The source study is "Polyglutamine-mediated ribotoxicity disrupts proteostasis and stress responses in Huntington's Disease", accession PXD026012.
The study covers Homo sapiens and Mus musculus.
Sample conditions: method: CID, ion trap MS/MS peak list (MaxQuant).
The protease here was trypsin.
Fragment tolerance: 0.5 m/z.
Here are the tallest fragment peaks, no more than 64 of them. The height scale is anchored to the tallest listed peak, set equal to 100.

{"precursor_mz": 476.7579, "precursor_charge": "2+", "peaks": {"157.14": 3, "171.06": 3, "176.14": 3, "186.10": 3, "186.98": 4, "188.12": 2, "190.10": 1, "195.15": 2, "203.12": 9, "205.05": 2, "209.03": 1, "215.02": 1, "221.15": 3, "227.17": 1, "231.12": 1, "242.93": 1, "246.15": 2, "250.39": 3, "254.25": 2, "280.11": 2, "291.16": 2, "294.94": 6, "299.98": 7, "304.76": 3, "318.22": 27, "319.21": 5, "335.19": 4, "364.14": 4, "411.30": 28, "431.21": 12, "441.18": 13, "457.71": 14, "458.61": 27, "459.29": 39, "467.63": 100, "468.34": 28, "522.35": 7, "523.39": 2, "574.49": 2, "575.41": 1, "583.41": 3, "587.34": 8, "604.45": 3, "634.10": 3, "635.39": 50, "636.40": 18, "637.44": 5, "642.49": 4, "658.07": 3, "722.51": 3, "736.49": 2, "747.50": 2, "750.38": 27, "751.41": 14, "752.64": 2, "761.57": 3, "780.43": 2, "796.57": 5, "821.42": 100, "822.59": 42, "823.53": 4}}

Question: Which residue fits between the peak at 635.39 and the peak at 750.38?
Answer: Difference 114.99, in line with aspartate (D) (residue mass 115.03).

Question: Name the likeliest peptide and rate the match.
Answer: (+43.01)-IDHILDAL
P(correct): 85%

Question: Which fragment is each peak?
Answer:
m/z 821.42: b7
m/z 467.63: prec-H2O 2+
m/z 635.39: b5
m/z 822.59: b7 isotope
m/z 411.30: b7 2+
m/z 318.22: y3
m/z 750.38: b6
m/z 636.40: b5 isotope
m/z 751.41: b6 isotope
m/z 431.21: y4
m/z 203.12: y2
m/z 522.35: b4
m/z 796.57: y7
m/z 157.14: b1
m/z 254.25: b2-H2O
m/z 523.39: b4 isotope

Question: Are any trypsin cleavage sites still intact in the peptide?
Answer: Zero missed sites.

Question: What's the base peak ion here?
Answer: m/z 821.42 = b7; the first 7 residues (IDHILDA), charge 1+.

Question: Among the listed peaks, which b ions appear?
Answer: b1, b4, b5, b6 and b7.